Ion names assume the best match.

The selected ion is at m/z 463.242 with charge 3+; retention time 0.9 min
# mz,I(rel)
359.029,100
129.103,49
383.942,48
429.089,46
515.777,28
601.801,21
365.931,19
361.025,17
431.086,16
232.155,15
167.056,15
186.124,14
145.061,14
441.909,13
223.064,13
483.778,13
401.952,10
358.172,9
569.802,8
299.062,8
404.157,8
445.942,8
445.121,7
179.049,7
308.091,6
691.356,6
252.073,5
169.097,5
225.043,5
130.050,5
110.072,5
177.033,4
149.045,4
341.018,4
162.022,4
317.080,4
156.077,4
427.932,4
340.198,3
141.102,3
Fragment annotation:
* 691.36 = y6
* 515.78 = y9 2+ +PNK
* 601.80 = y11 2+ +GD
* 186.12 = b2 +GK
* 358.17 = b4 +GD
* 483.78 = y9-CH4SO 2+
* 569.80 = y11-CH4SO 2+
* 169.10 = b2-NH3
* 441.91 = parent-CH4SO 3+
Potential peptides:
- GKGDPNKPRGKM(ox)S | 90%
Modifications: oxidation on M12
Formula: C56H98N20O19S
Intensity explained: 20%
Bond coverage: 3 of 12
Protein's organism: Mus musculus
Precursor neutral mass: 1386.704 Da

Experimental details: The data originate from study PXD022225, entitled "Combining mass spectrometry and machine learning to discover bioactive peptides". Source organism: Mus musculus. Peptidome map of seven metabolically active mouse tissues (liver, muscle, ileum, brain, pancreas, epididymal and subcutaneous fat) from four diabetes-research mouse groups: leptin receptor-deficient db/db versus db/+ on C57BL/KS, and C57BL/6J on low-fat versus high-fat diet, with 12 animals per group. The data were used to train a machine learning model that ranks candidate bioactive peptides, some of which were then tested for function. Digestion protocol: none (no protease). Acquired with HCD fragmentation.